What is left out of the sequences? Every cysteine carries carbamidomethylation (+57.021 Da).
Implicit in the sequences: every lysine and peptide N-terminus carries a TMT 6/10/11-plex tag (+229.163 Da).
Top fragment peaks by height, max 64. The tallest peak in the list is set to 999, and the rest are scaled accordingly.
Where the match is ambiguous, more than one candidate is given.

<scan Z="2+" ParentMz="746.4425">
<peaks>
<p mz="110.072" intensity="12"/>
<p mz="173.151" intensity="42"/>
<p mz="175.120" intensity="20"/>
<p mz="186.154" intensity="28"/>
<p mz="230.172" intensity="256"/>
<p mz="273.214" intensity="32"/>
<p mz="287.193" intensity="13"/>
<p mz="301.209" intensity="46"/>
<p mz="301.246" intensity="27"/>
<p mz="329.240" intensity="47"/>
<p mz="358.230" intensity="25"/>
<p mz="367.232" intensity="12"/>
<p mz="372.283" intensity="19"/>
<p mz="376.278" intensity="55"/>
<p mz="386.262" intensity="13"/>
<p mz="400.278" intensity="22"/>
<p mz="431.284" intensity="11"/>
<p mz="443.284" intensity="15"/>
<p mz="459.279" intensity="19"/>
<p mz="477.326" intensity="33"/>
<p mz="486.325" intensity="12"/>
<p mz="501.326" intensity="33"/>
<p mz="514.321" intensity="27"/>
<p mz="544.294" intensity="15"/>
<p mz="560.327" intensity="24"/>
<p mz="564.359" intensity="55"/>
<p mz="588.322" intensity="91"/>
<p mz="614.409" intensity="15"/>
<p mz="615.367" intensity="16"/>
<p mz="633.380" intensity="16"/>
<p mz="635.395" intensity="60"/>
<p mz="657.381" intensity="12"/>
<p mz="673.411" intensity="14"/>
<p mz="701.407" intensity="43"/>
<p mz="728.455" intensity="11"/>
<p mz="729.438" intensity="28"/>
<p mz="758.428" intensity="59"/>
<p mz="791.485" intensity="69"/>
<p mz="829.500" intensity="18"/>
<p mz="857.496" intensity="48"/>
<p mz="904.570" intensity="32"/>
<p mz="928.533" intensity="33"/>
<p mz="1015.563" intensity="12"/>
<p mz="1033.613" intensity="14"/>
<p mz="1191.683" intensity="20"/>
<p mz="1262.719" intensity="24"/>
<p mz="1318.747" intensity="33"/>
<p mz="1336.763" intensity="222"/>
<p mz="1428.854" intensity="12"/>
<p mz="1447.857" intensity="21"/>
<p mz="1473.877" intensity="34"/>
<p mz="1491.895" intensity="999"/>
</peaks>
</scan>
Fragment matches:
230.172 tag ion
588.322 b4
791.485 y6
635.395 y4
758.428 b6
376.278 y1
564.359 y3
857.496 b7
301.209 b1
701.407 b5
928.533 b8
477.326 y2
904.570 y7
273.214 a1
358.230 b2
560.327 a4
1191.683 y10
459.279 b3
829.500 a7
1033.613 y8
673.411 a5
1015.563 b9
431.284 a3
Rank 1: AGTEIGVASTK, almost certain
Modifications: only the fixed ones
Monoisotopic mass: 1490.8710 Da
Precursor mass error: -0.4 ppm
Cleavages seen: 10 of 10
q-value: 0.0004
Protein: Glutamine--fructose-6-phosphate aminotransferase [isomerizing] (glmS, Q0KF06)
Location: 396-406
Taxon: Cupriavidus necator
Observed mass: 1490.870 Da

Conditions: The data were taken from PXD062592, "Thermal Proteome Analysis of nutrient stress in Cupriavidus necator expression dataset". Organism(s): Cupriavidus necator H16. The sample: strain: H16; material: cells. Protease for the digest: trypsin. Acquired on Q Exactive. Where isotope peaks gave a fragment's charge, it was converted to its singly charged m/z.